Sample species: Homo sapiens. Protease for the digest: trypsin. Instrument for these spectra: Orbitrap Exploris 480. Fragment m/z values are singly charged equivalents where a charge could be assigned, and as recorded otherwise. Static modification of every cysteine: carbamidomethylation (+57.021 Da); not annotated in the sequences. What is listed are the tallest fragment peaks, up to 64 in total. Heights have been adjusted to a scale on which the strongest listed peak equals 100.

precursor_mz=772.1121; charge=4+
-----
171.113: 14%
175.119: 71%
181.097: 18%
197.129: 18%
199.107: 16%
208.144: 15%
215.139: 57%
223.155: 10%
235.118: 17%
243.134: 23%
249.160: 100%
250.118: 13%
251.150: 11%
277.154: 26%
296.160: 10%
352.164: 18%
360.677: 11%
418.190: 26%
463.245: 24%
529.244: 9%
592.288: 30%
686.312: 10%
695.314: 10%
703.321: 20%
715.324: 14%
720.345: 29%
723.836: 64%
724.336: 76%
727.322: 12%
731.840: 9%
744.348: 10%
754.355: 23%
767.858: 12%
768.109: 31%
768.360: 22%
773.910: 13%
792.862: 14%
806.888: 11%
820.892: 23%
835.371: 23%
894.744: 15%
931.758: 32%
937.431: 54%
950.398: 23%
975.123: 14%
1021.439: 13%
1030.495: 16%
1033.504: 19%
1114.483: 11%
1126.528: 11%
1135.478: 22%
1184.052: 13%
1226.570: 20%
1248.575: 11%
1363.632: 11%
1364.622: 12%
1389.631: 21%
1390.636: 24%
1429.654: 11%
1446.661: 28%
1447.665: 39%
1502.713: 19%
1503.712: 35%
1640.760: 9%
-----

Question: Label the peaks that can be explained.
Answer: 175.119 -> y1; 463.245 -> y3; 592.288 -> y4; 720.345 -> y5; 360.677 -> y5^2; 835.371 -> y6; 418.190 -> y6^2; 950.398 -> y7; 1021.439 -> y8; 1135.478 -> y9; 1248.575 -> y10; 1446.661 -> y12; 723.836 -> y12^2; 277.154 -> b2; 1030.495 -> b8; 1389.631 -> b11; 695.314 -> b11^2; 1502.713 -> b12; 703.321 -> y5-NH3; 352.164 -> y5-NH3^2; 715.324 -> y12-NH3^2; 686.312 -> b11-H2O^2; 249.160 -> a2; 767.858 -> precursor-NH3^4; 171.113 -> int. PT-CO; 181.097 -> int. PT-H2O; 197.129 -> int. TL-H2O; 199.107 -> int. PT; 215.139 -> int. TL; 223.155 -> int. LH-CO; 235.118 -> int. HP; 243.134 -> int. EL; 251.150 -> int. LH; 724.336 -> y12^2 isotope; 768.109 -> precursor-NH3^4 isotope; 768.360 -> precursor-NH3^4 2nd isotope; 1390.636 -> b11 isotope; 1447.665 -> y12 isotope; 1503.712 -> b12 isotope

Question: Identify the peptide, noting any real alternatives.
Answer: YLQQRPEDETELHPTLNADDQECKR
Probability correct: 99%

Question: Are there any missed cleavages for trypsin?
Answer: Missed cleavage count: 1; located after K24.